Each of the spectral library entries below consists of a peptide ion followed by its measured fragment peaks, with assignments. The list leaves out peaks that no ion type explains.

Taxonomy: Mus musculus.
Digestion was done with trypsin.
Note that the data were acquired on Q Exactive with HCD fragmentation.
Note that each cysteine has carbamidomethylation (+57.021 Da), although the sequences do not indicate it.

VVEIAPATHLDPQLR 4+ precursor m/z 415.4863
158.0910,15.92 [y1-NH3] 171.1484,31.46 [a2] 175.1184,53.28 [y1] 199.1434,41.75 [b2] 328.1851,44.24 [b3] 398.2513,15.35 [y3-H2O] 441.2701,10.27 [b4] 513.3116,100.00 [y4] 516.7798,9.96 [y9-H2O²⁺] 565.3061,16.77 [y10-H2O²⁺]
628.3359,11.67 [y5] 741.4243,13.11 [y6]
Chance of being right: 99%

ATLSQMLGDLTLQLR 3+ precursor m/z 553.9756
145.0960,16.82 [a2] 155.0803,9.44 [b2-H2O] 173.0911,13.84 [b2] 175.1185,33.11 [y1] 187.1432,27.05 [internal TL-CO] 197.1281,4.07 [internal TL-H2O] 201.1222,14.60 [internal LS] 215.1381,9.56 [internal TL] 216.0970,23.22 [internal SQ] 260.1053,4.88 [internal QM]
268.1635,20.61 [b3-H2O] 286.1392,13.82 [internal LGD] 288.2013,13.70 [y2] 329.1795,4.23 [internal LSQ] 347.1370,11.41 [internal SQM] 416.2600,52.34 [y3] 417.1801,4.19 [internal MLGD] 483.2570,10.71 [b5-H2O] 501.2638,10.47 [b5] 529.3430,72.95 [y4]
614.2922,10.44 [b6-H2O] 630.3900,100.00 [y5] 632.3011,13.81 [b6] 743.4733,34.13 [y6] 858.5023,13.61 [y7] 897.5149,13.34 [y8-H2O] 915.5162,57.37 [y8] 1028.6096,14.32 [y9] 1159.6553,4.52 [y10]
Chance of being right: 99%

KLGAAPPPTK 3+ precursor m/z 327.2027
70.0654,100.00 [Imm-P] 74.0602,7.99 [y1²⁺] 84.0808,70.40 [Imm-K-NH3] 86.0965,65.37 [Imm-L/I] 129.1015,31.64 [y1-H2O] 130.0856,11.90 [y1-NH3] 147.1118,15.21 [y1] 248.1591,6.13 [y2] 270.1615,5.94 [y5²⁺] 345.2117,12.87 [y3]
370.2425,6.93 [b4] 413.2840,7.06 [a5] 441.2792,24.59 [b5] 442.2629,20.51 [y4] 539.3152,5.72 [y5]
Chance of being right: 99%

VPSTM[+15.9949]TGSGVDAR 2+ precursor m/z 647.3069
158.0914,7.10 [y1-NH3] 169.1320,30.55 [a2] 175.1173,30.19 [y1] 185.0899,18.63 [internal PS] 197.1263,18.99 [b2] 202.0801,10.73 [internal GSG] 246.1541,100.00 [y2] 517.2710,8.63 [y5] 565.7706,25.93 [y12-CH4SO²⁺] 597.7667,62.84 [y12²⁺]
604.2983,8.21 [y6] 661.3180,35.79 [y7] 762.3669,31.45 [y8] 909.3988,7.79 [y9] 1010.4393,6.78 [y10] 1033.4758,18.16 [y11-CH4SO] 1097.4679,24.73 [y11]
Chance of being right: 99%